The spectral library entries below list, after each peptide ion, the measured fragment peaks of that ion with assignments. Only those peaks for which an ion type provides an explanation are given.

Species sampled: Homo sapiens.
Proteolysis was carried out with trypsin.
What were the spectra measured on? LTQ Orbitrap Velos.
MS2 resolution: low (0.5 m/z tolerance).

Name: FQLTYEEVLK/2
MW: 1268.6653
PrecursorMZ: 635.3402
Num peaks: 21
242.0 4 y2-H2O
259.1 5 b2-NH3
276.1 41 b2
389.2 16 b3
390.2 3 b3 isotope
472.2 4 b4-H2O
488.3 4 y4
490.2 4 b4
617.3 12 y5
626.3 20 p-H2O 2+
653.4 2 b5
780.4 14 y6
781.3 5 y6 isotope
881.4 40 y7
882.4 18 y7 isotope
911.4 1 b7
994.5 100 y8
995.5 50 y8 isotope
1010.4 2 b8
1123.5 4 b9
1124.4 1 b9 isotope
ID confidence: 0.99